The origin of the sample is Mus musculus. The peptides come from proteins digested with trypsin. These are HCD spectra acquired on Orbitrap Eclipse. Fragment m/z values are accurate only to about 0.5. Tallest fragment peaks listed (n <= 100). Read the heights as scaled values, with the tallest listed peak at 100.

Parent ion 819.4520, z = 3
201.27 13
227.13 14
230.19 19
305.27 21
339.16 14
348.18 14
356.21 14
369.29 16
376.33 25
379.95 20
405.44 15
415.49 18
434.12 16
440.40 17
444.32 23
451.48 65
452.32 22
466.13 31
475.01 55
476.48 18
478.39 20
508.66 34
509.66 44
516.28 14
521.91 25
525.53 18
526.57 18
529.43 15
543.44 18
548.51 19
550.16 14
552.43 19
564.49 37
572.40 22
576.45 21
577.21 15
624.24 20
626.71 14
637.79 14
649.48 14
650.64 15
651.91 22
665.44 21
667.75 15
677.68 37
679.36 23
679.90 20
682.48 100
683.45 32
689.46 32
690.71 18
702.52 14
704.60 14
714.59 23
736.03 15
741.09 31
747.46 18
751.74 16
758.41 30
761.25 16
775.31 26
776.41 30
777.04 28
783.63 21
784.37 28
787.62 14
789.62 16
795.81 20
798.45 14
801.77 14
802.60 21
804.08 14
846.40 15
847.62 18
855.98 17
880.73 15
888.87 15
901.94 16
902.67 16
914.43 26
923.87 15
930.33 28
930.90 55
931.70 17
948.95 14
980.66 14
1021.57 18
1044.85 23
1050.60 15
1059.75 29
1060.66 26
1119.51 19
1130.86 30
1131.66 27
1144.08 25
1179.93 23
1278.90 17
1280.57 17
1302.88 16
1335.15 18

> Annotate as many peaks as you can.
682.48 = y6; 783.63 = y7 +T; 466.13 = y8^2 +F; 1059.75 = y9 +E; 1130.86 = y10 +A; 576.45 = b3 +(tmtpro)-SLA; 689.46 = b4 +L; 776.41 = b5 +S; 847.62 = b6 +A; 475.01 = b7^2 +T; 548.51 = a3; 683.45 = y6 isotope

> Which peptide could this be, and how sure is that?
(tmtpro)-SLALSATSSGFAEFTPPSILR 0.98

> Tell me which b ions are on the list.
b3, b4, b5, b6 and b7.

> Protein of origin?
Protein ELYS (Ahctf1, Q8CJF7), residues 1184 to 1204.

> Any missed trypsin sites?
Count: 0.